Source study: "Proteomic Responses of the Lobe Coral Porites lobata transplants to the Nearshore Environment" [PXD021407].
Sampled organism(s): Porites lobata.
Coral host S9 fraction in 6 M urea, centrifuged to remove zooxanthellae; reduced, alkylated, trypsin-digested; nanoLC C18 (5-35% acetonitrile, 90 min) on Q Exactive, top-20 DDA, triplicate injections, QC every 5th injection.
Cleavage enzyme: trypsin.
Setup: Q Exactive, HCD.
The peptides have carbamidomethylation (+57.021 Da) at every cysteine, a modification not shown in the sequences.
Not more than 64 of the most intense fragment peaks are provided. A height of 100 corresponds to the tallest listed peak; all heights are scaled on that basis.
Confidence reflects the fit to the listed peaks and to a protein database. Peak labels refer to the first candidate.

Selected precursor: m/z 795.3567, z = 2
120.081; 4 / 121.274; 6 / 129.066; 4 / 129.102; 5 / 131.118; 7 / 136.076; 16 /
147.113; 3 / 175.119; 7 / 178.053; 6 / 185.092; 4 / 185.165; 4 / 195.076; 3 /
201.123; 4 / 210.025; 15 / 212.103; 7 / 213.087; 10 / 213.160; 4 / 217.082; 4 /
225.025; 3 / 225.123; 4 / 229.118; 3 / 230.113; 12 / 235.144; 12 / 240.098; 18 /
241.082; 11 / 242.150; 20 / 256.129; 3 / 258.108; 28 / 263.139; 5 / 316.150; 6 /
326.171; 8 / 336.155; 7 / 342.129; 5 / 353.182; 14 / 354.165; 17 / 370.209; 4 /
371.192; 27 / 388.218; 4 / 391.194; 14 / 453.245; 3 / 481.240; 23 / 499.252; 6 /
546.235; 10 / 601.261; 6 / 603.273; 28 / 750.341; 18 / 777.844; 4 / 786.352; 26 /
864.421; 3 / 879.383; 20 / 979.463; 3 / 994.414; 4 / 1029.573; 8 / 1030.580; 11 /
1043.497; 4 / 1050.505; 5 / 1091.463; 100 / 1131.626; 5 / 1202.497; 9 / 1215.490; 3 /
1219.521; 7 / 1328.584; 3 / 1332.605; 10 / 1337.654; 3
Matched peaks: {"y3+": 391.194, "y5+": 603.273, "y6+": 750.341, "y7+": 879.383, "y8+": 994.414, "y9+": 1091.463, "y9++": 546.235, "y10+": 1219.521, "y11+": 1332.605, "b2+": 258.108, "b3+": 371.192, "b4+": 499.252, "y2-H2O+": 217.082, "y10-NH3+": 1202.497, "y10-H2O++": 601.261, "b2-H2O+": 240.098, "b2-NH3+": 241.082, "b3-H2O+": 353.182, "b3-NH3+": 354.165, "b4-H2O+": 481.240, "a2+": 230.113, "prec-H2O++": 786.352, "int(PD-CO)": 185.092, "int(PD)": 213.087, "int(LQ)": 242.150, "int(PDE)": 342.129, "F immonium": 120.081}
Match: QELQPDEFPDRSE
Confidence in the match: confident, 99%
Modified residues: none | Theoretical neutral mass: 1588.7005 Da | Precursor error: -1.1 ppm | Matched intensity: 69% | Backbone bonds with an ion: 8 of 12 | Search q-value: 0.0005 | Source protein: Thypedin (PLOB_00027377, A0ABN8NT82) | Protein's organism: Porites lobata | Termini: one end was not made by the enzyme